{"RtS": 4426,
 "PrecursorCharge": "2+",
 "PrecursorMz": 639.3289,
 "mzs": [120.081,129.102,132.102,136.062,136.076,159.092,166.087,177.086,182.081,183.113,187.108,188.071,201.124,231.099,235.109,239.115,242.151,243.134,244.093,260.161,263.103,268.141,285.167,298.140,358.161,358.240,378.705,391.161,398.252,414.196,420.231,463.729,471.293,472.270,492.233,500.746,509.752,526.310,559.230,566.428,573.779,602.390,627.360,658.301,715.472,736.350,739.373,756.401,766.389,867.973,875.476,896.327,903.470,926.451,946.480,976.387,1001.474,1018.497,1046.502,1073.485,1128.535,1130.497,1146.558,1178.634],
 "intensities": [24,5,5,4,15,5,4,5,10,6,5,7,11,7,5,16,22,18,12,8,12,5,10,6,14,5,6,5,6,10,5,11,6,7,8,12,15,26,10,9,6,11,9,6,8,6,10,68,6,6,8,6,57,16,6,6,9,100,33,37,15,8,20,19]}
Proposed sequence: QRIQTEFDQL
P(correct): 99%
Mods: none | Chemical formula: C55H88N16O19 | Mass error: +1.6 ppm | Explained intensity: 60% | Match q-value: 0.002 | Organism: Homo sapiens | Observed mass: 1276.643 Da | Order not shown by the fragments: Q1-R2
Assigned peaks: {"y_1 +L": 132.102, "y_2 +Q": 260.161, "b_2 +QR": 285.167, "b_3 +I": 398.252, "b_4 +Q": 526.310, "b_5 +T": 627.360, "b_6 +E": 756.401, "b_6²⁺": 378.705, "b_7 +F": 903.470, "b_8 +D": 1018.497, "b_8²⁺": 509.752, "b_9 +Q": 1146.558, "b_9²⁺": 573.779, "y_2-H2O": 242.151, "y_2-NH3": 243.134, "y_3-NH3": 358.161, "b_2-NH3": 268.141, "b_6-NH3": 739.373, "b_8-NH3": 1001.474, "b_8-H2O²⁺": 500.746, "b_9-H2O": 1128.535, "a_7": 875.476, "internal-TE": 231.099, "internal-FD-CO": 235.109, "internal-DQ": 244.093, "internal-FD": 263.103, "internal-FDQ": 391.161, "Imm-F": 120.081}

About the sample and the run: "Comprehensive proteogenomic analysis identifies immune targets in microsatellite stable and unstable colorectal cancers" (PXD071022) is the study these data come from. Organism: Homo sapiens. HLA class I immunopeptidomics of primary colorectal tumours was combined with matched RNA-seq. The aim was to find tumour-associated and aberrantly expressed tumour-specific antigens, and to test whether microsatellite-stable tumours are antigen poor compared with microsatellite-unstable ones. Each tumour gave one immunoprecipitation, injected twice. Experimental condition: material: primary tumor tissue (colon); clinical group: colorectal adenocarcinoma; extract: HLA class I peptides (W6/32 immunoprecipitation). A protease was not used on the sample before the peptides were measured. The peptides were measured on Orbitrap Ascend.